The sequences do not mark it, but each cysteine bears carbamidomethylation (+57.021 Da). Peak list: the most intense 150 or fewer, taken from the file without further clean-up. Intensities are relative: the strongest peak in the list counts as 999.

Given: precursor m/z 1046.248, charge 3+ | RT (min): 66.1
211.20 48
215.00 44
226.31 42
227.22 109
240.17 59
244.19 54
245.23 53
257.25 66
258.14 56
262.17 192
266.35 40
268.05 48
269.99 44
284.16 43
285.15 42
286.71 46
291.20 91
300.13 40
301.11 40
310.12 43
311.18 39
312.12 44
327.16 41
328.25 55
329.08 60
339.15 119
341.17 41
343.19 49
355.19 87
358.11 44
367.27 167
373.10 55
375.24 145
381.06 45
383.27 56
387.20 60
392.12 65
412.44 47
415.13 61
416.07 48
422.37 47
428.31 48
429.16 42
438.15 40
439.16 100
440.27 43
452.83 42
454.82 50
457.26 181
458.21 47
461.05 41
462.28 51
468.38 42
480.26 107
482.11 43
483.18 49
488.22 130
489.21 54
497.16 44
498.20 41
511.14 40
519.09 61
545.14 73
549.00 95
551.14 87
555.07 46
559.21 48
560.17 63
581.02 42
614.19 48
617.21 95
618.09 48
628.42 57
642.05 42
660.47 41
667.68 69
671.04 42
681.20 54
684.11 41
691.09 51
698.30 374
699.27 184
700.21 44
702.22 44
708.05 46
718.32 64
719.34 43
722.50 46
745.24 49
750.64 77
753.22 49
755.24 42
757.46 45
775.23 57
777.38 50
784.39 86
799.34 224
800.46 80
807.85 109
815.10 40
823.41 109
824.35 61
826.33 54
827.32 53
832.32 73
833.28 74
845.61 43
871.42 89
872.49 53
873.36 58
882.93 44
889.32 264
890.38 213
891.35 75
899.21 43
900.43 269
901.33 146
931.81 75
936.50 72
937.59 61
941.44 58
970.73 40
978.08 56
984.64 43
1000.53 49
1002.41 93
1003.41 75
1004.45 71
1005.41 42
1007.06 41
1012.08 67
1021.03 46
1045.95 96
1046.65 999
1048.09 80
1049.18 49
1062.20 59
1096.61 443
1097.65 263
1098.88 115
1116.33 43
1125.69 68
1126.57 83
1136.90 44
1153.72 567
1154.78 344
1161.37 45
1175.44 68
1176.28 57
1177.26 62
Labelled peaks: y(11) at 1153.72 | y(10) at 1096.61 | y(6) at 698.30 | y(11) M+1 at 1154.78 | y(8) at 900.43 | y(10) M+1 at 1097.65 | y(7) at 799.34 | y(2) at 262.17 | y(6) M+1 at 699.27 | b(4) at 457.26 | y(8) M+1 at 901.33 | y(3) at 375.24 | y(4) at 488.22 | b(8) at 823.41 | b(4)-H2O at 439.16 | y(16)++ at 784.39 | y(7) M+1 at 800.46 | b(9) at 936.50 | b(8) M+1 at 824.35 | y(4) M+1 at 489.21 | b(4) M+1 at 458.21 | b(22)++ at 1021.03 | y(3)-NH3 at 358.11 | b(3)-NH3 at 327.16
Proposed peptides:
1. KQSIPLGVIAGFADATGGGGWGPVTTPILLSR [confident]
Molecular formula: C143H230N38O41
Theoretical neutral mass: 3135.7081 Da
Matched intensity: 33%
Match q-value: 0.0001
Source protein: Probable membrane transporter protein YtnM (ytnM, O34430)
Protein positions: 136-167
Taxon: Bacillus subtilis
Neutral mass: 3135.722 Da

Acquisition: The sample derives from Bacillus subtilis subsp. subtilis NCIB 3610 = ATCC 6051 = DSM 10. Sample details: strain: NCIB 3610; material: pellicle biofilm cells; time: 32 h. The sample was digested using trypsin. The spectra were recorded with HCD fragmentation. Fragment tolerance: 0.5 m/z.